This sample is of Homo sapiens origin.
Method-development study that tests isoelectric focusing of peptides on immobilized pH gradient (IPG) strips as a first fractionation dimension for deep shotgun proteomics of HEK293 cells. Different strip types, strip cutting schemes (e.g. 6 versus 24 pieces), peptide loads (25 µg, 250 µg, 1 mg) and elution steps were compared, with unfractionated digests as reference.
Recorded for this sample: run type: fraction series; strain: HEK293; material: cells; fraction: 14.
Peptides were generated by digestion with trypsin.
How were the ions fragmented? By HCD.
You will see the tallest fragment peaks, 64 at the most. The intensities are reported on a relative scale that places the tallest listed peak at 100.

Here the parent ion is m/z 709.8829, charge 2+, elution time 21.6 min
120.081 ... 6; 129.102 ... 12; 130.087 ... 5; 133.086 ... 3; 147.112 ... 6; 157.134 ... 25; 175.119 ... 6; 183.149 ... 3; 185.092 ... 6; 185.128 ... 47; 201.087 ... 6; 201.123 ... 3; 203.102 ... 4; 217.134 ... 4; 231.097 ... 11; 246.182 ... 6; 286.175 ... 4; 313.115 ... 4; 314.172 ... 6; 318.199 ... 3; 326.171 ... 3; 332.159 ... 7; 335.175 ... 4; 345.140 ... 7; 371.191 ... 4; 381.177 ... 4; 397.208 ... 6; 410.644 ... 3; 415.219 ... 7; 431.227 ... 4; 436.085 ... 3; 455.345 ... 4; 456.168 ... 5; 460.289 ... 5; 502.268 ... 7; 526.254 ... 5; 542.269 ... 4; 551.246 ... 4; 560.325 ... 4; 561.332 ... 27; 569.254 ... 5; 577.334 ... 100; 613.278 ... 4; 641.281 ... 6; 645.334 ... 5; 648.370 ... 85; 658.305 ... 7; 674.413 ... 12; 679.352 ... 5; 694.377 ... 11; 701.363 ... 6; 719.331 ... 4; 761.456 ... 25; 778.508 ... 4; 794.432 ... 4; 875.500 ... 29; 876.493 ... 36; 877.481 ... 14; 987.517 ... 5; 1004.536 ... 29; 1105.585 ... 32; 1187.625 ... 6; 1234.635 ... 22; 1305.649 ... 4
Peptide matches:
1. LAETQ[Deamidated]NIAPSFVK (0.65)
2. LAETQN[Deamidated]IAPSFVK (0.35)
The peaks do not settle the modification site.
Precursor neutral mass: 1417.751 Da
Fragment assignments, taking the likeliest candidate: {"577.334": "y5", "648.370": "y6", "185.128": "b2", "1105.585": "y10", "1004.536": "y9", "875.500": "y8", "761.456": "y7", "157.134": "a2", "1234.635": "y11", "129.102": "y1-H2O", "231.097": "internal ET", "415.219": "b4", "658.305": "b6", "345.140": "internal TQ[Deamidated]N", "332.159": "internal PSF", "397.208": "b4-H2O", "185.092": "internal PS", "120.081": "Imm-F", "201.087": "internal AE", "147.112": "y1", "314.172": "b3", "641.281": "b6-NH3", "246.182": "y2", "701.363": "precursor-NH3²⁺", "526.254": "b5-H2O", "987.517": "y9-NH3", "130.087": "y1-NH3", "1305.649": "y12", "286.175": "a3", "431.227": "internal PSFV", "203.102": "internal ET-CO"}